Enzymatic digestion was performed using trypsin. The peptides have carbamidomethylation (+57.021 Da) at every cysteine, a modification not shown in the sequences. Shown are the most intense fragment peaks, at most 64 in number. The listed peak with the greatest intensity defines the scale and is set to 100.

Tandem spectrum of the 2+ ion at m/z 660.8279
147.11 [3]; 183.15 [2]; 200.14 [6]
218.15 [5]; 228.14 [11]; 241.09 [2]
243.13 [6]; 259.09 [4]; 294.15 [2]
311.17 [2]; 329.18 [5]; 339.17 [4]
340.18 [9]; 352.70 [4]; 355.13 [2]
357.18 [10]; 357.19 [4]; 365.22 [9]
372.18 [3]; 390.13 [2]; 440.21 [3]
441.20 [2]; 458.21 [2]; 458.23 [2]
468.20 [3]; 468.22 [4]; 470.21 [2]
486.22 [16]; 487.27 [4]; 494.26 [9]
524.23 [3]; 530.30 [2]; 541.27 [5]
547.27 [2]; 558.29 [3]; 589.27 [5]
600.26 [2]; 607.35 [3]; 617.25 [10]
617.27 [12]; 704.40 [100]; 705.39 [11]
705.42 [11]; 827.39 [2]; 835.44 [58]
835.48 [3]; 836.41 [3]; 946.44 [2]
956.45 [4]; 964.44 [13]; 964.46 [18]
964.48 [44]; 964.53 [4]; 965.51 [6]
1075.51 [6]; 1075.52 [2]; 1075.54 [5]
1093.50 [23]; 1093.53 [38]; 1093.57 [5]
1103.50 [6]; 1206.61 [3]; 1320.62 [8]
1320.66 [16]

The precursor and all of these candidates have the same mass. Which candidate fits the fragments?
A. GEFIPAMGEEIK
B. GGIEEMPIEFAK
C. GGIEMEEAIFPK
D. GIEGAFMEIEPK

B fits best.

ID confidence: very high
Fragment annotation:
y1: 147.11
a3: 200.14
y2: 218.15
b3: 228.14
int. EE: 259.09
a4: 329.18
b4-H2O: 339.17
y6(2+): 352.70
b4: 357.18
y3: 365.22
int. IEE: 372.18
int. EEM: 390.13
b5-H2O: 468.20
b5: 486.22
y4: 494.26
y9(2+): 547.27
a6: 589.27
y5: 607.35
b6: 617.27
y6: 704.40
b8: 827.39
y7: 835.44
b9: 956.45
y8: 964.48
y9-H2O: 1075.52
y9: 1093.53
b10: 1103.50
y10: 1206.61
p: 1320.66